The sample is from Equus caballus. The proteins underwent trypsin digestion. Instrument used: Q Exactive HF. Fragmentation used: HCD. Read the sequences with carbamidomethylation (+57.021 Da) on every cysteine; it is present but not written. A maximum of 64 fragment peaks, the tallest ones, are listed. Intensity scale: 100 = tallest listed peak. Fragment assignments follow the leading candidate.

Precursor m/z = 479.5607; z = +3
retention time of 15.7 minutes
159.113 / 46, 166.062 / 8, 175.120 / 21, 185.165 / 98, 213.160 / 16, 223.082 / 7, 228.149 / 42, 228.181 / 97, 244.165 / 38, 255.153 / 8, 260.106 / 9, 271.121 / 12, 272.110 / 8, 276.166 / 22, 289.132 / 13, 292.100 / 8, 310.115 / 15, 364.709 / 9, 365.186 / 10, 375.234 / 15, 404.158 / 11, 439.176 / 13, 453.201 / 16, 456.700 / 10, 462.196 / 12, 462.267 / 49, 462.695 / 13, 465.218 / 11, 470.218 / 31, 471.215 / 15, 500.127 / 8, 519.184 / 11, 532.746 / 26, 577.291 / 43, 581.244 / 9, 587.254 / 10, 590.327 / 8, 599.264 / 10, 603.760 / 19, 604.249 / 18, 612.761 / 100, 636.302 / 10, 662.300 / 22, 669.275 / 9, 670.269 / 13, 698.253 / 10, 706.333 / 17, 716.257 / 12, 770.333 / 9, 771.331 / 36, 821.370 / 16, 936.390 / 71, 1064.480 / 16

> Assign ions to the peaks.
175.120 y1, 185.165 a2, 213.160 b2, 260.106 int VC, 276.166 y2, 289.132 int CK, 375.234 y3, 404.158 int CKD, 462.267 y4, 519.184 int CKDD, 532.746 y9++, 577.291 y5, 603.760 y10-H2O++, 604.249 y10-NH3++, 612.761 y10++, 662.300 y11++, 706.333 y6, 821.370 y7, 936.390 y8, 1064.480 y9

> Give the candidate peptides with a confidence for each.
LVCKDDEDSVTR 99%

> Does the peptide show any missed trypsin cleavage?
The number of missed sites is 1: after K4.